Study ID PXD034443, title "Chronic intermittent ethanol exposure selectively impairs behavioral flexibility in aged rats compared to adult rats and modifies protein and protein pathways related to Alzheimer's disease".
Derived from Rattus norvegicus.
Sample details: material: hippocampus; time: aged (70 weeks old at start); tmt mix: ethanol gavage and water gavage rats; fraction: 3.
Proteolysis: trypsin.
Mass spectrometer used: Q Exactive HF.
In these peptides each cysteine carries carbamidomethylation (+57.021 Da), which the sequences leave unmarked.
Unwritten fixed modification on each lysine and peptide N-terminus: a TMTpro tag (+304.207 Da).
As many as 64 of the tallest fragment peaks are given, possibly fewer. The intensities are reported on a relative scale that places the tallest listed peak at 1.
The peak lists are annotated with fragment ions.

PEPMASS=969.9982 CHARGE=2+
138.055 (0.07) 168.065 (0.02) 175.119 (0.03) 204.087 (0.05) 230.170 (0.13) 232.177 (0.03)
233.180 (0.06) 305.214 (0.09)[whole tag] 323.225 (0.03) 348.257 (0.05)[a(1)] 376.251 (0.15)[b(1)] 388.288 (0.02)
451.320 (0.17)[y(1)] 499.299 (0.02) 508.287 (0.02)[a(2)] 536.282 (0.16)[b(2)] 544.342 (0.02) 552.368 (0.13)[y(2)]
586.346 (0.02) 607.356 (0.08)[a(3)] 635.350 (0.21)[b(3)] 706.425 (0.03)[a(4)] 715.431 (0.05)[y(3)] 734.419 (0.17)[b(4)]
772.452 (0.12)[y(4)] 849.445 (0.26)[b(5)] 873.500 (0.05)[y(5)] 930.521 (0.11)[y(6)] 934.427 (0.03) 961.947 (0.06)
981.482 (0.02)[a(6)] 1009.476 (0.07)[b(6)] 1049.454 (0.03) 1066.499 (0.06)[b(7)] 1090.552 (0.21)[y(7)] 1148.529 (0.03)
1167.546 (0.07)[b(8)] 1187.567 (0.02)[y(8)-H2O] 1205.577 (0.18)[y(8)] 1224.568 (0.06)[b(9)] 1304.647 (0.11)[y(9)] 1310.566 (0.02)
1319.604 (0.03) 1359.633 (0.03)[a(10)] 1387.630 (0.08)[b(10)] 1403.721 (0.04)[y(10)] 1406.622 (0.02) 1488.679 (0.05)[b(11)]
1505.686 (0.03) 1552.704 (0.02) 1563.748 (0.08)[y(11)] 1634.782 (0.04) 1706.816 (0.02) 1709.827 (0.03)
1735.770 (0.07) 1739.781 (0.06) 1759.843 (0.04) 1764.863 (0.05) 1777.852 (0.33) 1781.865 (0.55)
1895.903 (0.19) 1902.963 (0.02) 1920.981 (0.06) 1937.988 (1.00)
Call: ACVVDCGTGYTK
Estimated confidence: high, 99%
Other candidates: n/a
Modified residues: only the fixed ones
Monoisotopic mass: 1937.9836 Da
Precursor error: -0.9 ppm
Share of listed intensity explained: 48%
Taxon: Rattus norvegicus
Observed mass: 1937.982 Da
Specificity: one end was not made by the enzyme
Residues the ladder does not order: none